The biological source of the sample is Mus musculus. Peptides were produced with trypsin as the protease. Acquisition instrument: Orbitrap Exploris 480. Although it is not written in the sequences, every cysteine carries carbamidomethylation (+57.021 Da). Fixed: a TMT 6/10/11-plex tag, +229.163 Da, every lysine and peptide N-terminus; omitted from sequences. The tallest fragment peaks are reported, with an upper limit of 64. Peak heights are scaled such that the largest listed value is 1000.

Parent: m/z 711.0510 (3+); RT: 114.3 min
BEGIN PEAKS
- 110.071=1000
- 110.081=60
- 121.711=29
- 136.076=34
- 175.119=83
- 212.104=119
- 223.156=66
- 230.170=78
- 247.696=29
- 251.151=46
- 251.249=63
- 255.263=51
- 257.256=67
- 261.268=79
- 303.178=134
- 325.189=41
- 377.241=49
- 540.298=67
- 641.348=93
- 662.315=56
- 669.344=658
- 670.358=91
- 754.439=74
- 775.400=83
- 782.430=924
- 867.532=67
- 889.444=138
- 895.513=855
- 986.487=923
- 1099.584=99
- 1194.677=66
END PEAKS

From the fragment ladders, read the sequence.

The precursor sits at m/z 711.0510 with charge 3+, so the neutral mass is 2130.131 Da.

From the C-terminus, the y series, with water plus one proton (19.018) as its origin:
y1 175.119: +156.101 = R
y2 303.178: +128.059 = Q
y 662.315: +359.137 = an unassigned stretch
y 775.400: +113.085 = L/I
y 889.444: +114.044 = N
y 986.487: +97.043 = P
y 1099.584: +113.097 = L/I
Spacing between the final y ion and MH+: 1031.55 = an unassigned stretch

b series (read from the N-terminus; start 1.007, a proton):
b1 377.241: +376.234 = F with the terminal +229.16
b2 540.298: +163.057 = Y
b3 669.344: +129.046 = E
b4 782.430: +113.086 = L/I
b5 895.513: +113.083 = L/I

Between the cleavages of b 895.513 and y 1099.584, by the precursor mass: 137.05 = H

Partial sequence: FYELLHLPNL[gap 359.137]QR. Leu and Ile weigh the same, so both are written L.

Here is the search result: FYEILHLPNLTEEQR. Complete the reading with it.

TEE weighs 359.133, for the gap of 359.137.
Calculated mass 2130.131 Da; observed 2130.131 Da.

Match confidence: secure, 99%
Ion assignments:
mz,ion
175.119,y1 +R
303.178,y2 +Q
662.315,y5 +TEE
775.400,y6 +L
889.444,y7 +N
986.487,y8 +P
1099.584,y9 +L
377.241,b1 +F
540.298,b2 +Y
669.344,b3 +E
782.430,b4 +I
895.513,b5 +L
670.358,b9-17(2+)
641.348,a3
754.439,a4
212.104,internal-PN
223.156,internal-LH-28
251.151,internal-LH
325.189,internal-LPN
110.071,immonium H
136.076,immonium Y
230.170,tag ion